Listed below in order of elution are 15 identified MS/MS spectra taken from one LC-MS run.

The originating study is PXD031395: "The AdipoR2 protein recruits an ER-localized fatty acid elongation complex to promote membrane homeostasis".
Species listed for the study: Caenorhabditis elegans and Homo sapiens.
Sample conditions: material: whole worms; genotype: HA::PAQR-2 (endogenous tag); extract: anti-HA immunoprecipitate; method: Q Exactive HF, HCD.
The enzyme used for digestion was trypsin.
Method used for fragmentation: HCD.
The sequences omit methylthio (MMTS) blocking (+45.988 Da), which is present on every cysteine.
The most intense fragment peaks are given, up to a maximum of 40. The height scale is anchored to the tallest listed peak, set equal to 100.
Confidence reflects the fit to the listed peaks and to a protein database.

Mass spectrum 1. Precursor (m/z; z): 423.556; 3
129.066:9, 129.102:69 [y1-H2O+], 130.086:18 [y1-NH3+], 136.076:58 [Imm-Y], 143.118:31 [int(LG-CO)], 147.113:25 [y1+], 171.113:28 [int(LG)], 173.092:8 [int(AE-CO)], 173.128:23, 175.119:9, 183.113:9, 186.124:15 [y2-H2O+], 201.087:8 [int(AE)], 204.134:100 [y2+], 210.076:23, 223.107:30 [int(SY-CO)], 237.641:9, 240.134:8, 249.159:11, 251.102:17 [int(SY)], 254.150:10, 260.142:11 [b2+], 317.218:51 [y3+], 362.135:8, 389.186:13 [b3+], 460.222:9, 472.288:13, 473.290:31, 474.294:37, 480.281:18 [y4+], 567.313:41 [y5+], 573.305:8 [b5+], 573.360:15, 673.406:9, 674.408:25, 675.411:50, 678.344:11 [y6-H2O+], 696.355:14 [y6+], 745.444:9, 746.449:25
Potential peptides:
1) MKEIAESYLGK (prob. 0.99)
PTMs: none | Molecular formula: C56H93N13O18S | Theoretical neutral mass: 1267.6482 Da | Matched intensity: 63%

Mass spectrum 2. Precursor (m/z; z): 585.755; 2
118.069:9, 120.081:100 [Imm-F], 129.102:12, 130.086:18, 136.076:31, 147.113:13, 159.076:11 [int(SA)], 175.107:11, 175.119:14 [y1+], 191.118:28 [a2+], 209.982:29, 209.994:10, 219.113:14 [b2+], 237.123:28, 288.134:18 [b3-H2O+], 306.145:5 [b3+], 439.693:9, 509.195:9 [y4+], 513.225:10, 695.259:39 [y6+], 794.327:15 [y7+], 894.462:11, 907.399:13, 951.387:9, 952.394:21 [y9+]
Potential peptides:
1) AFSAVGEGCQR (prob. 0.99)
PTMs: only the fixed ones | Molecular formula: C47H75N15O16S2 | Theoretical neutral mass: 1169.4958 Da | Matched intensity: 56%

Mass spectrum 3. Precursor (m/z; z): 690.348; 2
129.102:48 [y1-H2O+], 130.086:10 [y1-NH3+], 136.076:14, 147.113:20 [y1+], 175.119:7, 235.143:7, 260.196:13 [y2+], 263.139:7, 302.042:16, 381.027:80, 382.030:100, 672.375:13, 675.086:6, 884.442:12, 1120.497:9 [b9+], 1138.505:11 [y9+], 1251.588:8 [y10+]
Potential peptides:
1) KIEDKCDEILK (prob. 0.90)
PTMs: only the fixed ones | Molecular formula: C58H102N14O20S2 | Theoretical neutral mass: 1378.6836 Da | Matched intensity: 31%

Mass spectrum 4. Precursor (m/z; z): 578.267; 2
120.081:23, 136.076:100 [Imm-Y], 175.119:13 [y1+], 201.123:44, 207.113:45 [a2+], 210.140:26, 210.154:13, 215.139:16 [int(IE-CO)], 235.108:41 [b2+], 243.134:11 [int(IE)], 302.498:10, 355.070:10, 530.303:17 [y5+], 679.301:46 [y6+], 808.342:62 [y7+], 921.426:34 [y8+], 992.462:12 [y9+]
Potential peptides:
1) YAIECLNAGR (prob. 0.99)
PTMs: only the fixed ones | Molecular formula: C48H78N14O15S2 | Theoretical neutral mass: 1154.5212 Da | Matched intensity: 76%

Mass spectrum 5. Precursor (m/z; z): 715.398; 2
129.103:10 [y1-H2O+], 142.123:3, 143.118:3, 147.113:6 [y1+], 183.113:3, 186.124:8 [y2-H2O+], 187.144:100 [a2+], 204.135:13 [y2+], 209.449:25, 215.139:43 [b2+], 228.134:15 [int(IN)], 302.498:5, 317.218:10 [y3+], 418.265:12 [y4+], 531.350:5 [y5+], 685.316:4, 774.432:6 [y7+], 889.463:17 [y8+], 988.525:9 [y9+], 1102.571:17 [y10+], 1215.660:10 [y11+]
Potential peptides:
1) TIINVDNELTIGK (prob. 0.99)
PTMs: none | Molecular formula: C62H108N16O22 | Theoretical neutral mass: 1428.7824 Da | Matched intensity: 86%

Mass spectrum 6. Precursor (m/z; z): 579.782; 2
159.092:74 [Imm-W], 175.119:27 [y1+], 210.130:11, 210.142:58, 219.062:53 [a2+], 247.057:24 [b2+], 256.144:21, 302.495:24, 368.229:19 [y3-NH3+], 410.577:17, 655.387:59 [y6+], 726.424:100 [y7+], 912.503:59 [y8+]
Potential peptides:
1) CPWAGNVPIR (prob. 0.90)
PTMs: only the fixed ones | Molecular formula: C51H79N15O12S2 | Theoretical neutral mass: 1157.5474 Da | Matched intensity: 76%

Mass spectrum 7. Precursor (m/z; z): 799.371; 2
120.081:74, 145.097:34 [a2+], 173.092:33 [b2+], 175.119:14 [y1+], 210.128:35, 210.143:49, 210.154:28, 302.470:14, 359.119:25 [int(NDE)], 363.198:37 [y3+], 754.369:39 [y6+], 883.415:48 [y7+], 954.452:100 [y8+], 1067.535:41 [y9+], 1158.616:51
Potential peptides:
1) TANDELAEYLDSTR (prob. 0.99)
PTMs: none | Molecular formula: C66H104N18O28 | Theoretical neutral mass: 1596.7267 Da | Matched intensity: 60%

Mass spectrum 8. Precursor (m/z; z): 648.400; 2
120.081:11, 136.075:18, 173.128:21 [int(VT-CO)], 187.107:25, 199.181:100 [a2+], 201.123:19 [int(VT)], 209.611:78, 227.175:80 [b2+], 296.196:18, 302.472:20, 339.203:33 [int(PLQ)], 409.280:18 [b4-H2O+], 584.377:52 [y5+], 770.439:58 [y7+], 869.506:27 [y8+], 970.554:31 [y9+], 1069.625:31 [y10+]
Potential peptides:
1) LIVTVGEPLQVK (prob. 0.90)
PTMs: none | Molecular formula: C60H106N14O17 | Theoretical neutral mass: 1294.7860 Da | Matched intensity: 74%

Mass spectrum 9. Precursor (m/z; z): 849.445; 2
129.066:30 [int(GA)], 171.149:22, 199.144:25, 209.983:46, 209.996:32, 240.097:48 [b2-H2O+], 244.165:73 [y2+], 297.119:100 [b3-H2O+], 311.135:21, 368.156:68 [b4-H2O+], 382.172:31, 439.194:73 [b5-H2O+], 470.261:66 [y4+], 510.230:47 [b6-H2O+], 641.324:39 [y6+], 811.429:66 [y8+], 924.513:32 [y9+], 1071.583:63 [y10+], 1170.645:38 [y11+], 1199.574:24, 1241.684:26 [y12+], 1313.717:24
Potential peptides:
1) EQGAAAVFIGIGNPEPK (prob. 0.99)
PTMs: none | Molecular formula: C76H120N20O24 | Theoretical neutral mass: 1696.8784 Da | Matched intensity: 77%

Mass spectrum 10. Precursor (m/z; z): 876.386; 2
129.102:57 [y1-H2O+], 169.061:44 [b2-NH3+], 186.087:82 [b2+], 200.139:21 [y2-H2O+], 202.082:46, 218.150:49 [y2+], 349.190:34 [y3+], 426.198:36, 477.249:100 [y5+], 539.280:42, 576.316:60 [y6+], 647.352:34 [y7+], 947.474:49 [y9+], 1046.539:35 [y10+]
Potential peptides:
1) GQNCEQVNWAVGAMAK (prob. 0.99)
PTMs: only the fixed ones | Molecular formula: C72H114N22O23S3 | Theoretical neutral mass: 1750.7589 Da | Matched intensity: 82%

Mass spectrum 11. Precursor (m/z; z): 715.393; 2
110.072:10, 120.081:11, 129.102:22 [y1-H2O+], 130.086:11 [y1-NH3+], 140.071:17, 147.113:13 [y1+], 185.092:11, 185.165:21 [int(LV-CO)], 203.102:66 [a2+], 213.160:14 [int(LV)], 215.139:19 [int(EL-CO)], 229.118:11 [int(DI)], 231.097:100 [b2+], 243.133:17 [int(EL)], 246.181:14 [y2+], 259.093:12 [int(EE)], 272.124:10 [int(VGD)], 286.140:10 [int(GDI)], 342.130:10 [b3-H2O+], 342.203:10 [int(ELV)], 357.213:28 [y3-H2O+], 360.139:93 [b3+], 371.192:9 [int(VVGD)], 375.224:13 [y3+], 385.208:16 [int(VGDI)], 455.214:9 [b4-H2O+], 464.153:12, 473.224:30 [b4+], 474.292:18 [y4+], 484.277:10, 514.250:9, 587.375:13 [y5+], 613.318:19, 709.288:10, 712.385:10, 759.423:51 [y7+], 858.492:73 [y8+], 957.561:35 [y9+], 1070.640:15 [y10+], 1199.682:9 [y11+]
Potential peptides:
1) TEELVVGDIVEVK (prob. 0.99)
PTMs: none | Molecular formula: C63H108N14O23 | Theoretical neutral mass: 1428.7712 Da | Matched intensity: 87%

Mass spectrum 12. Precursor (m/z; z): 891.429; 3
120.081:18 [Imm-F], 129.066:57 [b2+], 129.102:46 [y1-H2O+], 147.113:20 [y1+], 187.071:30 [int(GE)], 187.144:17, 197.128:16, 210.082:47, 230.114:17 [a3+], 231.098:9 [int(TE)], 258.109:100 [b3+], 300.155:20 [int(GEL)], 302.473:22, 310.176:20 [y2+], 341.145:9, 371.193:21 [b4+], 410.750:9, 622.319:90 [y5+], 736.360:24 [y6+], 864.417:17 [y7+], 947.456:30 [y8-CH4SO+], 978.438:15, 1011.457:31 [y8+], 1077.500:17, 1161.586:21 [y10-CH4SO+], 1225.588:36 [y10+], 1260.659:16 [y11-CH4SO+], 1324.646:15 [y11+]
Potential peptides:
1) AGELTEEDFDKIVTIM(+15.99)QNPSQYK (prob. 0.99)
PTMs: oxidation on M16 | Molecular formula: C116H182N28O42S | Theoretical neutral mass: 2671.2687 Da | Matched intensity: 81%

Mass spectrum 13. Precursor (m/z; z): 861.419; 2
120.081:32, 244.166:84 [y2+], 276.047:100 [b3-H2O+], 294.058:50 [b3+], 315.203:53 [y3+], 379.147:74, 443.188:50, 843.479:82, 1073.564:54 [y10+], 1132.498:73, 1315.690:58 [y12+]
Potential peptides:
1) CSGILETNEMAVIAPK (prob. 0.90)
PTMs: only the fixed ones | Molecular formula: C72H124N18O24S3 | Theoretical neutral mass: 1720.8198 Da | Matched intensity: 56%

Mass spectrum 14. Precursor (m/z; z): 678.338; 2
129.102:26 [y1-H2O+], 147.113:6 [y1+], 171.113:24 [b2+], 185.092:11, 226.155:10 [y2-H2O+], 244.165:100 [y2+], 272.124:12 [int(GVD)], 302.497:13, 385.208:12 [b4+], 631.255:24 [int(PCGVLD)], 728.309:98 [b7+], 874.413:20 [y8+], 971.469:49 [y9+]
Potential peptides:
1) LGVDPPCGVLDPK (prob. 0.99)
PTMs: only the fixed ones | Molecular formula: C59H98N14O18S2 | Theoretical neutral mass: 1354.6625 Da | Matched intensity: 94%

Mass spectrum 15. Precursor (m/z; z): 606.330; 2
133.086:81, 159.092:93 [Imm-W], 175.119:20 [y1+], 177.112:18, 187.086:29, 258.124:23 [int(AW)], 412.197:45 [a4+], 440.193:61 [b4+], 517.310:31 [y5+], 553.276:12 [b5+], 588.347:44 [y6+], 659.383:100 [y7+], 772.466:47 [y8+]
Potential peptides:
1) (-17.03)-QAAWLAAGSVVR (prob. 0.90)
PTMs: cyclisation to pyroglutamate on the N-terminus | Molecular formula: C55H86N16O15 | Theoretical neutral mass: 1210.6459 Da | Matched intensity: 79%